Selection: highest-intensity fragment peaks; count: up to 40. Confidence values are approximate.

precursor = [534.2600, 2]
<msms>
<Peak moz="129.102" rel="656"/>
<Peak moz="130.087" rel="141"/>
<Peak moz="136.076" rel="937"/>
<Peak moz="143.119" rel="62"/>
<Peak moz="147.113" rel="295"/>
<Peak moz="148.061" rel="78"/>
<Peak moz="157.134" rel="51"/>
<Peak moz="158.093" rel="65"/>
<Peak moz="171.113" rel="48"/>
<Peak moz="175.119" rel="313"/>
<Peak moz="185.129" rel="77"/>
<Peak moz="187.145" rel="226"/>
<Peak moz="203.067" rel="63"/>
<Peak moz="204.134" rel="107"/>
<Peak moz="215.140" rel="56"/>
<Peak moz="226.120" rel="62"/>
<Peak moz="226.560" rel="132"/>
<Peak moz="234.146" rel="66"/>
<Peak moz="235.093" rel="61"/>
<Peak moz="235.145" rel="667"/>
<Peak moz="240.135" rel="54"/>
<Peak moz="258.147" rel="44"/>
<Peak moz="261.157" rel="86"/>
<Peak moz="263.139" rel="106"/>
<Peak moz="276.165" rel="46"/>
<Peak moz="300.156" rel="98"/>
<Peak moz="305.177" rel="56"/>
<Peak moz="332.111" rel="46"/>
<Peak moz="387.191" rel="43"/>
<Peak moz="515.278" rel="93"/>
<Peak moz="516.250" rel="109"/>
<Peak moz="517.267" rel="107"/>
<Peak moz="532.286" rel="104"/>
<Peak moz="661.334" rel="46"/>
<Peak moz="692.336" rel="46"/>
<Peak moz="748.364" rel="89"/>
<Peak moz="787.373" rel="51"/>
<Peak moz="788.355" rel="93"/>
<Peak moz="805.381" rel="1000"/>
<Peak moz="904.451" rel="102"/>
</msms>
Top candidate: YVGSETQQR 0.99
Chemical formula: C44H70N14O17
Monoisotopic mass: 1066.5043 Da
Error: +1.0 ppm
Share of listed intensity explained: 54%
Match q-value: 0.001
From protein: Glycoside hydrolase family 5 domain-containing protein (FOMPIDRAFT_127526, S8EBG0)
Residues: 260-268
Observed mass: 1066.505 Da
Marked peaks: Imm-Y = 136.076 | y1-NH3 = 158.093 | y1 = 175.119 | a2 = 235.145 | b2 = 263.139 | y4 = 532.286 | y5 = 661.334 | y6 = 748.364 | y7-H2O = 787.373 | y7-NH3 = 788.355 | y7 = 805.381 | y8 = 904.451

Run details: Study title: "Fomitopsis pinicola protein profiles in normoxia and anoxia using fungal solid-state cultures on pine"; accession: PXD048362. The biological material was derived from Fomitopsis pinicola. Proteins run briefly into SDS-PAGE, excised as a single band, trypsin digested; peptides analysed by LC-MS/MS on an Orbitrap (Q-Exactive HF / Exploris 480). Protein digestion was performed with trypsin. Measurements were performed with Orbitrap Exploris 480 as the instrument.